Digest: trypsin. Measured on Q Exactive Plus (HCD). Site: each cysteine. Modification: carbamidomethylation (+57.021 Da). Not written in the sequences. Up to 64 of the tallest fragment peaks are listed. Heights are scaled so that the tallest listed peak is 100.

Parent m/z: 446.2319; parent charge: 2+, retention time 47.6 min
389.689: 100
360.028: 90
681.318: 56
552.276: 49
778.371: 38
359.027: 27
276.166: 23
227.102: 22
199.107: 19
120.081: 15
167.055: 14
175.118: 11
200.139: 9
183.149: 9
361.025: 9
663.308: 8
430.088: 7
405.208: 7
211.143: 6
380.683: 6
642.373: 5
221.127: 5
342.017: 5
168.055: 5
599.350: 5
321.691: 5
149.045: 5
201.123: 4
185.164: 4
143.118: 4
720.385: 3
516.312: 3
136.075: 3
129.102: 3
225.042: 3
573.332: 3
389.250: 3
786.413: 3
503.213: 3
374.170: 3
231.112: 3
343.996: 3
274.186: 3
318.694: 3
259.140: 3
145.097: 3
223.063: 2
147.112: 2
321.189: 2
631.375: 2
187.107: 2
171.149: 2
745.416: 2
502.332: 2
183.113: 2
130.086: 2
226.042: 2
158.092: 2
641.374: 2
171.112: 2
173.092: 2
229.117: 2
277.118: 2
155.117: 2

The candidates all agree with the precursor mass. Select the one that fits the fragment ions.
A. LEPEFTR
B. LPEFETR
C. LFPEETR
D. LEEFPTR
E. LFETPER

B: LPEFETR.

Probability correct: 0.99
Annotated peaks:
120.081: Imm-F
158.092: y1-NH3
175.118: y1
183.149: a2
199.107: int. PE-CO
211.143: b2
227.102: int. PE
259.140: y2-NH3
276.166: y2
277.118: int. EF
374.170: int. PEF
380.683: y6-H2O(2+)
389.689: y6(2+)
405.208: y3
503.213: int. PEFE
552.276: y4
663.308: y5-H2O
681.318: y5
778.371: y6